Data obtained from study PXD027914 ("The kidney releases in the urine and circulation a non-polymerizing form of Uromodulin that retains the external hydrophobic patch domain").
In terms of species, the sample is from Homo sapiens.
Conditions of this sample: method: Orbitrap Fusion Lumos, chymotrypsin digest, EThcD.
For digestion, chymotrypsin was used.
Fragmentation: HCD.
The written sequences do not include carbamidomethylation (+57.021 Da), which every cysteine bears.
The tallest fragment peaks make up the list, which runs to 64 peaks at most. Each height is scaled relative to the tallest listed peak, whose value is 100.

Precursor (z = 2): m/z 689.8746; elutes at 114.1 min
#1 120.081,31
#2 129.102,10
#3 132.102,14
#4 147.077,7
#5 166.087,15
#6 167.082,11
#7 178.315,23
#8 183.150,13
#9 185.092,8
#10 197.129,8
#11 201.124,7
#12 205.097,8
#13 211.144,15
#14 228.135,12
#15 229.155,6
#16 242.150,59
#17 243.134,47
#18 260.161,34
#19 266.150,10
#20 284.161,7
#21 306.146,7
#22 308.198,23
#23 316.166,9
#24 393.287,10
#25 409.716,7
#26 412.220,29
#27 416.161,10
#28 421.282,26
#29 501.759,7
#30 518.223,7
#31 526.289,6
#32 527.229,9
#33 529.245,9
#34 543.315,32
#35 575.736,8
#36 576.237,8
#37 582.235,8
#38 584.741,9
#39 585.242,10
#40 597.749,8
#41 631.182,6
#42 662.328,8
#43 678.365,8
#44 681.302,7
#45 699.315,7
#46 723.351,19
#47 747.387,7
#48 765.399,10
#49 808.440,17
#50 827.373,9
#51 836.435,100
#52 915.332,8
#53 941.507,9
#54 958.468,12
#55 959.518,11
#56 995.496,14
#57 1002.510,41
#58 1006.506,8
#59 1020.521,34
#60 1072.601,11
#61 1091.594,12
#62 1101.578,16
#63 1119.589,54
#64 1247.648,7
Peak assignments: 132.10 y1 +L; 260.16 y2 +Q; 543.32 y5 +PSV; 958.47 y9; 211.14 b2 +LP; 308.20 b3 +P; 421.28 b4 +L; 678.37 b6 +PC; 765.40 b7 +S; 836.44 b8 +A; 1020.52 b10 +PS; 1119.59 b11 +V; 1247.65 b12 +Q; 242.15 y2-H2O; 243.13 y2-NH3; 526.29 y5-NH3; 747.39 b7-H2O; 1002.51 b10-H2O; 1101.58 b11-H2O; 183.15 a2; 393.29 a4; 808.44 a8; 1091.59 a11; 167.08 internal-PS-H2O; 185.09 internal-PS; 228.14 internal-VQ; 266.15 internal-PSV-H2O; 284.16 internal-PSV; 412.22 internal-PSVQ; 416.16 internal-PCSA
Hits:
  LPPLPCSAPSVQL 0.98
Molecular formula: C62H103N15O18S
Theoretical neutral mass: 1377.7326 Da
Cleavages seen: 9 of 12
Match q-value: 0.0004
Protein match: Immunoglobulin superfamily containing leucine-rich repeat protein (ISLR, O14498)
Protein positions: 224-236
Taxon: Homo sapiens
Cleavage: one end was not made by the enzyme